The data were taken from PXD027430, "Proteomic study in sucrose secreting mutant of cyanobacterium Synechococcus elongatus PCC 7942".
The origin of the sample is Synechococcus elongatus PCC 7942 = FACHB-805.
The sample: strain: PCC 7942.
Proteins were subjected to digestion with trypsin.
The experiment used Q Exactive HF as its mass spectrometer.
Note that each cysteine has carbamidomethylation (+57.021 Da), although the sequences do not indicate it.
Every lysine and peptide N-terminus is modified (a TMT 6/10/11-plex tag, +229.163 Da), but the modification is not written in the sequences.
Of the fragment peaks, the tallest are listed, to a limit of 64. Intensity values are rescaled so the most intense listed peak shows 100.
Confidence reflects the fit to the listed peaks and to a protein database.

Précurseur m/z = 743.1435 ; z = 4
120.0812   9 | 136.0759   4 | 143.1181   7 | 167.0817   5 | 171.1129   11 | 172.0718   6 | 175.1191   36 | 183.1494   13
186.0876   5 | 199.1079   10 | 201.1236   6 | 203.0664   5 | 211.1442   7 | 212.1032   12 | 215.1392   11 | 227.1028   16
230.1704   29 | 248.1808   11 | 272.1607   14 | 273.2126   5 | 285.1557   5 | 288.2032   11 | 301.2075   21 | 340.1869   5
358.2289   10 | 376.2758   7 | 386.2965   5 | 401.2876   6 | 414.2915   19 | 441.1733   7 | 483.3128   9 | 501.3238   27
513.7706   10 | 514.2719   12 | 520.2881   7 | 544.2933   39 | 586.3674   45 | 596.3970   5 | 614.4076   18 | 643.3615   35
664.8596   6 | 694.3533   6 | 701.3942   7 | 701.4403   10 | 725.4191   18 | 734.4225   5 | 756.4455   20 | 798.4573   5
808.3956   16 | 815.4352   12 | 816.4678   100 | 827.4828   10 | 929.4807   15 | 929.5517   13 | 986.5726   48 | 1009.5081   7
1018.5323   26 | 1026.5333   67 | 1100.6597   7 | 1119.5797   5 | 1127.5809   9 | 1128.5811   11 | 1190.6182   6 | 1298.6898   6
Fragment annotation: 175.1191 = y1; 520.2881 = y4; 694.3533 = y6; 808.3956 = y7; 1018.5323 = y9; 1119.5797 = y10; 1190.6182 = y11; 301.2075 = b1; 544.2933 = b3; 643.3615 = b4; 756.4455 = b5; 827.4828 = b6; 273.2126 = a1; 285.1557 = internal IGN; 340.1869 = internal PEI; 120.0812 = immonium F; 230.1704 = cleaved tag
Top candidate: AQDVIANGGTPEIGNLATPINSSPFTR
Probability correct: 90%
Could also be: none
Chemical formula: C126[13C]4H210N35[15N]O43
Calculated monoisotopic mass: 2968.5457 Da
Bonds covered: 12 of 26
Observed mass: 2968.545 Da